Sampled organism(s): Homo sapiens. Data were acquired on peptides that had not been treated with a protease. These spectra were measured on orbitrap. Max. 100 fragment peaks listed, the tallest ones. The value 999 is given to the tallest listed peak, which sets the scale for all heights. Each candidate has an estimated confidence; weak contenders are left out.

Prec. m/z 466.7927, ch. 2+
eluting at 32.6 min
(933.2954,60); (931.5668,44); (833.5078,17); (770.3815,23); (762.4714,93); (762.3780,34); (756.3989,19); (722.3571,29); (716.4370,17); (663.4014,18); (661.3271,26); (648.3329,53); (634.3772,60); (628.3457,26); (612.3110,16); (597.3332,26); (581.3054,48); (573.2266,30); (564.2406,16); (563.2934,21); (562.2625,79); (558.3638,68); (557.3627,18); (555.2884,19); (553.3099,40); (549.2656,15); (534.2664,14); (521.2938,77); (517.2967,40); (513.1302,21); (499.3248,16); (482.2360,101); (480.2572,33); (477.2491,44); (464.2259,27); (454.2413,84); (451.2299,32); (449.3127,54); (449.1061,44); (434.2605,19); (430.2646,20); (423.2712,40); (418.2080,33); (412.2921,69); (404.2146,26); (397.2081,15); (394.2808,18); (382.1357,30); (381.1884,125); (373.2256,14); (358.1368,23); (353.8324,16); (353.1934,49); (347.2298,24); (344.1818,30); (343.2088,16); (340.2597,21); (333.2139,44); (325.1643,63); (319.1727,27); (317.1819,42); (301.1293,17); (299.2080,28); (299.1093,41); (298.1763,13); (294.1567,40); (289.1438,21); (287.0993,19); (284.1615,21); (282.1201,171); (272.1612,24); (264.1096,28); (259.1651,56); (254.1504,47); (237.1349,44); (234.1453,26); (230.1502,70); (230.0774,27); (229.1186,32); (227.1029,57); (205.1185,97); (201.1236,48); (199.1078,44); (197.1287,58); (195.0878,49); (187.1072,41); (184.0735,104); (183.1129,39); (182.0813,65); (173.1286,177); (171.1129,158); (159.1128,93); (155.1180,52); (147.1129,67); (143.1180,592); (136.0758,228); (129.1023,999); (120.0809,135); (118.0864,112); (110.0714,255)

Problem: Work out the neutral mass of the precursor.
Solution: 931.571 Da = 2 × (m/z − 1.00728).

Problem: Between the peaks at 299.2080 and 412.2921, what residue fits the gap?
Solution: The step is 113.0841; leucine or isoleucine (L/I) has residue mass 113.0841 and matches it.

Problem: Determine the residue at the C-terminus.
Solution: Valine, V.

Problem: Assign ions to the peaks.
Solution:
y(1)+ +V 118.0864
y(2)+ +S 205.1185
y(3)+ +K 333.2139
y(4)+ +T 434.2605
y(5)+ +S 521.2938
y(6)+ +I 634.3772
y(7)+ +K 762.4714
b(2)+ +GL 171.1129
b(3)+ +K 299.2080
b(4)+ +I 412.2921
b(5)+ +S 499.3248
y(2)-H2O+ 187.1072
y(7)-NH3++ 373.2256
b(4)-H2O+ 394.2808
a(2)+ 143.1180
internal STK 317.1819
internal STKS 404.2146
internal KIST 430.2646

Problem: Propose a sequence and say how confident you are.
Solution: GLKISTKSV
Certainty: 99%
Likely co-fragmented peptide: AVTVSGHVY, charge 2, m/z 466.75; its peaks: y(1)+ 182.0813, b(3)+ 272.1612, y(3)+ 418.2080, y(5)+ 562.2625, y(6)+ 661.3271, y(7)+ 762.3780